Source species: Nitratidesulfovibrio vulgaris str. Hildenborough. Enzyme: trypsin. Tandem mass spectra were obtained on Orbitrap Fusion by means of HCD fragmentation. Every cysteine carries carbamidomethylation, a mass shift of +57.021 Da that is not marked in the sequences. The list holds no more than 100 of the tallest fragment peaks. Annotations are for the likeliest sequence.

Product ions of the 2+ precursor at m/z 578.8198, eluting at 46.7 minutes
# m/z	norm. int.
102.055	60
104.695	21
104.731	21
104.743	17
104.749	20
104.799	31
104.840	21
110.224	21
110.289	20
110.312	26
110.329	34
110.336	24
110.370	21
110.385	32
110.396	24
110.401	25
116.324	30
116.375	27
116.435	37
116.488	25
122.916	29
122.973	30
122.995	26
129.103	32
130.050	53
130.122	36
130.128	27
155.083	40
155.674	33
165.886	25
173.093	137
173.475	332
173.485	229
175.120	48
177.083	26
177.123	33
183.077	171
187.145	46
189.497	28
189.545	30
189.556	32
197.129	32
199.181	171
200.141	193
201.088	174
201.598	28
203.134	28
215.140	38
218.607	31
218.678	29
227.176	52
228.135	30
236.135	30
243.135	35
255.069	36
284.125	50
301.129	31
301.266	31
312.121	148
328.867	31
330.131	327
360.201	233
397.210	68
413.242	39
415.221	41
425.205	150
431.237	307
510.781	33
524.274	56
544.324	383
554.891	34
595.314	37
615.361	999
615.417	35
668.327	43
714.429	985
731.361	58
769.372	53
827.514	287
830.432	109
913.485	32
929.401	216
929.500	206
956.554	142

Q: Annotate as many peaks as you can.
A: y1 at 175.120, y3 at 360.201, y4 at 431.237, y5 at 544.324, y6 at 615.361, y7 at 714.429, y8 at 827.514, y9 at 956.554, b2 at 201.088, b3 at 330.131, b2-H2O at 183.077, b3-H2O at 312.121, b4-H2O at 425.205, b5-H2O at 524.274, b6-H2O at 595.314, a1 at 102.055, a2 at 173.093, int EI-CO at 215.140, int EI at 243.135, int AEIV at 413.242

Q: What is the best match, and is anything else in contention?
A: EAEIVALAGQR (99%)

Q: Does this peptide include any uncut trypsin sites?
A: Count: 0.